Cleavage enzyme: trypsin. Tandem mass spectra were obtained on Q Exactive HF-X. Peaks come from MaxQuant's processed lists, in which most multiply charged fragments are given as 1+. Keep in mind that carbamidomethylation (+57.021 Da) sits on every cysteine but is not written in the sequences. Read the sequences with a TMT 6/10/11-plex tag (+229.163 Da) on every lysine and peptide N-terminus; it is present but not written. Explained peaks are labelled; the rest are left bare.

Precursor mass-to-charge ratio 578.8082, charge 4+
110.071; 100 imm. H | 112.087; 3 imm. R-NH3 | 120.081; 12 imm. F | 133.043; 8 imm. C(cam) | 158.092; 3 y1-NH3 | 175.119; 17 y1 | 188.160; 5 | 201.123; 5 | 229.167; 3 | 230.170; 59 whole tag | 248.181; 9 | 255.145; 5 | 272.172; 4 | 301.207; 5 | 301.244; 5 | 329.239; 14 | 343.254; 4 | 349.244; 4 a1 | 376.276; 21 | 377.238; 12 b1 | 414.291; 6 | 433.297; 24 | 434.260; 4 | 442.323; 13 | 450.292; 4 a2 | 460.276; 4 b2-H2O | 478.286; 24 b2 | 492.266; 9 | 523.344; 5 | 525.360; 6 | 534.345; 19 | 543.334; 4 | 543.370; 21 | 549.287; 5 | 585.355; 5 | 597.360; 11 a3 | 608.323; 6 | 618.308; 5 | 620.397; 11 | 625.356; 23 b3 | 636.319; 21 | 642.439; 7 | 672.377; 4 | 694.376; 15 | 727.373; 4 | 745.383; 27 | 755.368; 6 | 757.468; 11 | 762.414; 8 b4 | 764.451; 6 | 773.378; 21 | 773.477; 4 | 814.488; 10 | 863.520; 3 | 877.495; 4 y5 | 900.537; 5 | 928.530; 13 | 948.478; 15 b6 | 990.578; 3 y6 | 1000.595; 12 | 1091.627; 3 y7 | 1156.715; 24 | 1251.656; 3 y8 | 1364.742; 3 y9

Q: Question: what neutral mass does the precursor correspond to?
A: 2311.204 Da, i.e. (m/z − 1.00728) × 4.

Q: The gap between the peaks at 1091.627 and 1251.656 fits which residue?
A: The difference is 160.029, which corresponds to cysteine (C) with carbamidomethylation, residue mass 160.031.

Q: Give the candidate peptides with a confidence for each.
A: FTFHADICTLSEKER
Confidence: 0.99
Runners-up: none

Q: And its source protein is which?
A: Albumin (ALB, P02768), residues 531 to 545.